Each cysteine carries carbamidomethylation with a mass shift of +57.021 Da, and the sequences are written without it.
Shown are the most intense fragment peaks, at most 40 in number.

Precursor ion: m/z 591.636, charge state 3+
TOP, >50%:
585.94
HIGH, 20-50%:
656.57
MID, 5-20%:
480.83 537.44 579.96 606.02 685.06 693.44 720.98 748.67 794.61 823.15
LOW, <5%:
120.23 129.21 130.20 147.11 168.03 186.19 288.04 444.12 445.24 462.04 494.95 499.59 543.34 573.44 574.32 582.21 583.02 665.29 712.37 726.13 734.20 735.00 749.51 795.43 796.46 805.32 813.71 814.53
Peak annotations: y(1) (147.11) | y(9)++ (537.44) | y(10)++ (606.02) | y(11)++ (656.57) | y(12)++ (720.98) | y(13)++ (794.61) | y(14)++ (823.15) | b(2) (186.19) | b(12)++ (693.44) | b(2)-H2O (168.03) | b(13)-H2O++ (748.67) | precursor-H2O+++ (585.94) | imm. F (120.23)
Proposed sequence: QGFETHLRETEGQIK [99%]
Chemical formula: C76H121N23O26
Calculated mass: 1771.8853 Da
Share of listed intensity explained: 68%
Cleavages seen: 8 of 14
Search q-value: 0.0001
Source protein: Ferritin-like domain-containing protein (BK022_08380, A0A1S1P6T4)
Observed mass: 1771.886 Da
Order not shown by the fragments: L7-G12, Q13-I14

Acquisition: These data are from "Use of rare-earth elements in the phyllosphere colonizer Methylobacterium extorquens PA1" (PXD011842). The analysed material came from Methylorubrum extorquens PA1. The sample: strain: PA1; material: bacterial cells; setting: in planta (Arabidopsis thaliana phyllosphere). The proteins underwent trypsin digestion. Instrument: Orbitrap Fusion, HCD. Fragment m/z values are accurate only to about 0.5.